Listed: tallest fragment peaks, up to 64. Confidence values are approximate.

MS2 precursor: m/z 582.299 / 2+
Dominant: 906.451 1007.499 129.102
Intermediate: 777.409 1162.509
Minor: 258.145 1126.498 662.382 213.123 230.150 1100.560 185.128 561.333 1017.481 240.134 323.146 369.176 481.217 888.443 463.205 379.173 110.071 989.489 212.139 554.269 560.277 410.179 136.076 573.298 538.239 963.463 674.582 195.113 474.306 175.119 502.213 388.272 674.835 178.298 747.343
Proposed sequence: [Carbamidomethyl]-VTEDTSSVLR
Certainty: favoured, 75%
Observed mass: 1162.583 Da
Identified fragments: 175.119 [y1], 474.306 [y4], 561.333 [y5], 662.382 [y6], 777.409 [y7], 906.451 [y8], 1007.499 [y9], 258.145 [b2], 502.213 [b4], 888.443 [y8-18], 240.134 [b2-18], 369.176 [b3-18], 129.102 [a1], 230.150 [a2], 573.298 [precursor-18(2+)]

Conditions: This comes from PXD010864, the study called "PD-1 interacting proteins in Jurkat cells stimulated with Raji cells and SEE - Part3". This one is from Homo sapiens. Sample conditions: strain: Jurkat T cells with Raji B cells; material: cell lysate; extract: Strep-Tactin affinity purification of PD-1 complexes. Proteolysis: trypsin. Which instrument? Orbitrap Fusion Lumos. Charge deconvolution was applied to those fragments whose charge was readable.